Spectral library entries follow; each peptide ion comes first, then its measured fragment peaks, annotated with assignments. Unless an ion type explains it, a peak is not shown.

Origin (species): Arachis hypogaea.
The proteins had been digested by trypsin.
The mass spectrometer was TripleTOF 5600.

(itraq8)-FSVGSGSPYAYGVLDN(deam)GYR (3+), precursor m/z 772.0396
```
136.0779 -- 43 immonium Y;
158.0940 -- 12 y1-NH3;
175.1205 -- 24 y1;
261.1247 -- 23 int. PY;
305.2114 -- 10 tag ion;
332.1614 -- 15 int. PYA;
378.1798 -- 8 y3-NH3;
395.2054 -- 100 y3;
424.2850 -- 8 a1;
452.2794 -- 35 b1;
492.2171 -- 9 y4-H2O;
493.2038 -- 11 y4-NH3;
510.2295 -- 55 y4;
521.2993 -- 19 b2-H2O;
539.3096 -- 30 b2;
620.3642 -- 11 b3-H2O;
625.2595 -- 22 y5;
638.3782 -- 16 b3;
738.3334 -- 30 y6;
837.4012 -- 11 y7;
839.4704 -- 12 b6;
888.4213 -- 11 y17²⁺;
894.4279 -- 45 y8;
898.4954 -- 9 a7;
908.4727 -- 44 b7-H2O;
926.4823 -- 50 b7;
1057.4830 -- 19 y9;
1128.5459 -- 8 y10;
1186.5875 -- 8 b9
```
Confidence in the match: 99%

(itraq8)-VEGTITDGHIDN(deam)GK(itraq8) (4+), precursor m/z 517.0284
```
404.2833 -- 62 b1;
421.2191 -- 27 y9³⁺;
508.3332 -- 100 y2;
533.3223 -- 61 b2;
623.3596 -- 34 y3;
673.3718 -- 82 b4-H2O;
691.3891 -- 68 b4;
738.3804 -- 91 y4;
1160.5775 -- 29 y8;
1261.6415 -- 68 y9
```
Confidence in the match: 99%

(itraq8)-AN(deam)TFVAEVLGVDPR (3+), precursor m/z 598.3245
```
158.0933 -- 3 y1-NH3;
175.1204 -- 24 y1;
201.0859 -- 5 int. AE;
255.1474 -- 11 y2-NH3;
272.1730 -- 100 y2;
370.1743 -- 3 y3-NH3;
376.2433 -- 10 b1;
491.2670 -- 15 b2;
543.2850 -- 13 y5;
574.3192 -- 8 b3-H2O;
592.3157 -- 12 b3;
656.3782 -- 7 y6;
721.3859 -- 8 b4-H2O;
739.3907 -- 26 b4;
755.4217 -- 5 y7;
838.4565 -- 9 b5;
884.4845 -- 3 y8;
909.4891 -- 7 b6;
955.5098 -- 5 y9;
1038.5387 -- 7 b7;
1137.5876 -- 4 b8
```
Confidence in the match: 99%